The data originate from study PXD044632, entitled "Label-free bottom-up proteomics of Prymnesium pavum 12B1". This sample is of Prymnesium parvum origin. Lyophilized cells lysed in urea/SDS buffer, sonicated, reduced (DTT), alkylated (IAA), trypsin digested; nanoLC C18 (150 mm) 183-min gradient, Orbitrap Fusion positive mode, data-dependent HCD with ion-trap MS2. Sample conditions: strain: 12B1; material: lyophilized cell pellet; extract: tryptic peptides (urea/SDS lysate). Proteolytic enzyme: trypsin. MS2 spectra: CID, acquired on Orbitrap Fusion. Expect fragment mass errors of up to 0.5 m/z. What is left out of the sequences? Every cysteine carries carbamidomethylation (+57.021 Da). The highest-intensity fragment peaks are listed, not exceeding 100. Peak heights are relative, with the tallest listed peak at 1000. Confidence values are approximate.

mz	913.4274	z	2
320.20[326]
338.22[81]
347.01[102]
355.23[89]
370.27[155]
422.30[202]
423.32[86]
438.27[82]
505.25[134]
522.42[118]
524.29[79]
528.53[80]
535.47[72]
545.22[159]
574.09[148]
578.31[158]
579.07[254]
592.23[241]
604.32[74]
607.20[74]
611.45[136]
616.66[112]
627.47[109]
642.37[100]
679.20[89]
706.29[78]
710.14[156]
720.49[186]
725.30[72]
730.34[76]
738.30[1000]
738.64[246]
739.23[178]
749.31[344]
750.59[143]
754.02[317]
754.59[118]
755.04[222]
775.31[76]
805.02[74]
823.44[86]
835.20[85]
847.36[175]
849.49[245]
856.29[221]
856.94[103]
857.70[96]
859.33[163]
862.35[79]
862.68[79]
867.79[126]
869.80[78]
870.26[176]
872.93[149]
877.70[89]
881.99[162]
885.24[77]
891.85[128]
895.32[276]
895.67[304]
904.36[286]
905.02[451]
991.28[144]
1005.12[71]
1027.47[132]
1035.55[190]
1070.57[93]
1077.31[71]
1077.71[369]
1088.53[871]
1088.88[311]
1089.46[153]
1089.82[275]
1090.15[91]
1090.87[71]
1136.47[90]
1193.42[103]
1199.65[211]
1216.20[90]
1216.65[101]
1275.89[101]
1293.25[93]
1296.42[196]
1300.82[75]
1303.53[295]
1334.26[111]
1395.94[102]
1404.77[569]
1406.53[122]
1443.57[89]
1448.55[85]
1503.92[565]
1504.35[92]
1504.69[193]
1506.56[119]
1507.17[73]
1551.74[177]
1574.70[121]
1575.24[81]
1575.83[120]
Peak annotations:
b(5)+: 422.30
b(6)-H2O+: 505.25
b(7)-H2O+: 592.23
b(8)-H2O+: 720.49
b(8)+: 738.30
y(6)+: 749.31
y(7)+: 862.35
y(16)++: 885.24
y(9)-H2O+: 1070.57
b(11)+: 1077.71
y(9)+: 1088.53
y(10)-NH3+: 1199.65
y(10)+: 1216.65
y(11)+: 1303.53
y(12)+: 1404.77
y(13)+: 1503.92
b(15)+: 1551.74
y(14)+: 1574.70
Candidates, best first:
1. GGHAVTSQPELSEEEQK	near certain, 99%
Molecular formula: C75H120N22O31 | Explained intensity: 33% | Organism: Prymnesium parvum | Precursor neutral mass: 1824.840 Da | Order not fixed by the main ion series: G2-H3, P9-E10, S12-E15, Q16-K17